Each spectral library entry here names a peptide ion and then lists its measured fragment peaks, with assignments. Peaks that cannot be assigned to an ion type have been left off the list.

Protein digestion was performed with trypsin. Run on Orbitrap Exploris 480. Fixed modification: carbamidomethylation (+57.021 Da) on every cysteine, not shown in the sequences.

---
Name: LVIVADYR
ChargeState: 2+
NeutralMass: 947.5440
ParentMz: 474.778
ions:
  136.076: 6  # imm Y
  158.093: 2  # y1-17
  175.119: 7  # y1
  185.165: 87  # a2
  213.160: 45  # b2
  284.195: 1  # IVA internal
  286.139: 2  # VAD internal
  321.156: 4  # y2-17
  326.245: 6  # b3
  338.182: 79  # y2
  399.226: 2  # IVAD internal
  436.180: 1  # y3-17
  453.208: 4  # y3
  524.246: 30  # y4
  623.313: 48  # y5
  736.397: 100  # y6
  835.468: 7  # y7
How sure: 0.99

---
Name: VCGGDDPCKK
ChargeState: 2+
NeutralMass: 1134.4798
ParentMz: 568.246
ions:
  129.102: 21  # y1-18
  130.086: 6  # y1-17
  133.043: 9  # imm C(cam)
  147.113: 10  # y1
  218.059: 3  # CG internal
  230.097: 2  # PC-28 internal
  232.111: 12  # a2
  258.091: 9  # PC internal
  260.107: 21  # b2
  275.208: 6  # y2
  289.133: 3  # a3
  386.183: 12  # PCK internal
  390.108: 3  # CGGD internal
  435.239: 3  # y3
  509.707: 4  # y9-18^2+
  532.291: 64  # y4
  604.204: 3  # b6
  647.318: 9  # y5
  819.367: 13  # y7
  858.377: 4  # y8-18
  876.387: 90  # y8
  1019.398: 18  # y9-17
  1036.418: 100  # y9
How sure: 0.99

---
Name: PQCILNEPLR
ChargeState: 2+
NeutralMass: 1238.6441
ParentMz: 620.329
ions:
  133.043: 7  # imm C(cam)
  175.119: 25  # y1
  198.124: 12  # a2
  226.119: 39  # b2
  358.154: 5  # a3
  368.229: 5  # y3-17
  385.255: 18  # y3
  386.149: 18  # b3
  499.236: 6  # b4
  514.300: 7  # y4
  562.799: 9  # y9-18^2+
  628.343: 21  # y5
  741.427: 37  # y6
  854.510: 21  # y7
  1014.540: 100  # y8
  1125.575: 16  # y9-17
  1142.604: 20  # y9
How sure: 0.99